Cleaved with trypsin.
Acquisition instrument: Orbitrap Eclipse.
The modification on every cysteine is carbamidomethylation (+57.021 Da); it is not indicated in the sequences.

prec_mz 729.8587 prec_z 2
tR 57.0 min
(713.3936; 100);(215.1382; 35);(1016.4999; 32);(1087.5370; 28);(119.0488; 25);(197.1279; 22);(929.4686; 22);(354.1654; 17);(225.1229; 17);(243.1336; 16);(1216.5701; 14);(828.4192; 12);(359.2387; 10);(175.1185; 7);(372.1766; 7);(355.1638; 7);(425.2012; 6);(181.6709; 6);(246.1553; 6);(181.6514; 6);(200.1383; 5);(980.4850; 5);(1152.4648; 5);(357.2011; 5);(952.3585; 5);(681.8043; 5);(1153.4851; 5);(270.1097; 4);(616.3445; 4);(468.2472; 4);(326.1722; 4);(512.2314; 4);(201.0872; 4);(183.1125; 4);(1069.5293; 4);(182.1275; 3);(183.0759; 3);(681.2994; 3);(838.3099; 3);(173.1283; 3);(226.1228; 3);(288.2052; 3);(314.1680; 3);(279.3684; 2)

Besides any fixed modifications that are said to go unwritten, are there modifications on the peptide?
The answer is no.

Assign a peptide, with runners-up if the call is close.
ELEASTDPQELAR
Reliability: 0.99

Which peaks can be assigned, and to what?
y1	175.1185
int(EA-18)	183.0759
int(EA)	201.0872
a2	215.1382
b2-18	225.1229
b2	243.1336
y2	246.1553
int(LEA)	314.1680
b3-18	354.1654
int(PQE)	355.1638
y6^2+	357.2011
y3	359.2387
b3	372.1766
b4-18	425.2012
int(PQEL)	468.2472
b5-18	512.2314
y5	616.3445
y6	713.3936
y7	828.4192
y8	929.4686
y9	1016.4999
y10-18	1069.5293
y10	1087.5370
y11	1216.5701

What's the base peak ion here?
mz=713.3936; ion=y6; description=the last 6 residues (PQELAR), charge 1+

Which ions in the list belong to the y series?
y1, y2, y3, y5, y6, y7, y8, y9, y10 and y11.